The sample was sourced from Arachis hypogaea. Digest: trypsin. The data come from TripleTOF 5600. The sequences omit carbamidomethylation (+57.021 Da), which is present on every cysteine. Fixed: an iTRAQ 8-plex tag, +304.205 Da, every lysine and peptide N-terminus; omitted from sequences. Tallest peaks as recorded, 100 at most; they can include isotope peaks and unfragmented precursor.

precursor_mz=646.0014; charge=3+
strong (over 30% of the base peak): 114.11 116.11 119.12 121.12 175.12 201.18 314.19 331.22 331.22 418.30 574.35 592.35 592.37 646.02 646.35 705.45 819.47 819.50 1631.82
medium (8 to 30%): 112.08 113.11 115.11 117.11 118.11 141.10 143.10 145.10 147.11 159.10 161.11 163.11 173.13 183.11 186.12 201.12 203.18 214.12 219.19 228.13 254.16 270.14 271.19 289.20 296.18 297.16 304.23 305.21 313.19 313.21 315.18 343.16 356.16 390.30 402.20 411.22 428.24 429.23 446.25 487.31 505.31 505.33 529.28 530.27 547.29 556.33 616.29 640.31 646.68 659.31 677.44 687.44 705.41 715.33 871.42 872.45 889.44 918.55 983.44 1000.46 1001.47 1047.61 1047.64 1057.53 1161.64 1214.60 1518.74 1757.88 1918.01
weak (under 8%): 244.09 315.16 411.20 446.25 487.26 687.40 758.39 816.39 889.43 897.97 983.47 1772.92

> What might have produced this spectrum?
LSSINVENVETN[Deamidated]RR
Match confidence: 0.99

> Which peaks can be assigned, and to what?
112.08 Imm-R-NH3 | 113.11 tag reporter | 114.11 tag reporter | 115.11 tag reporter | 116.11 tag reporter | 117.11 tag reporter | 118.11 tag reporter | 119.12 tag reporter | 121.12 tag reporter | 173.13 int. SI-CO | 175.12 y1 | 183.11 int. SI-H2O | 186.12 int. NV-CO | 201.12 int. SI | 214.12 int. NV | 228.13 int. IN | 244.09 int. EN | 297.16 int. SIN-H2O | 305.21 intact tag | 313.21 y2-H2O | 314.19 y2-NH3 | 315.16 int. SIN | 331.22 y2 | 343.16 int. NVE | 390.30 a1 | 402.20 int. SSIN | 418.30 b1 | 428.24 y3-H2O | 429.23 y3-NH3 | 446.25 y3 | 487.31 b2-H2O | 505.33 b2 | 529.28 y4-H2O | 530.27 y4-NH3 | 547.29 y4 | 574.35 b3-H2O | 592.35 b3 | 616.29 y10++ | 646.02 precursor+++ | 646.35 precursor+++ isotope | 646.68 precursor+++ 2nd isotope | 659.31 y5-NH3 | 677.44 a4 | 687.44 b4-H2O | 705.45 b4 | 758.39 y6-NH3 | 819.50 b5 | 871.42 y7-H2O | 872.45 y7-NH3 | 889.44 y7 | 918.55 b6 | 1000.46 y8-H2O | 1001.47 y8-NH3 | 1047.61 b7 | 1161.64 b8 | 1214.60 y10-NH3 | 1518.74 y13

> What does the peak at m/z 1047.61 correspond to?
That's b7 at m/z 1047.61, in other words the first 7 residues (LSSINVE), charge 1+.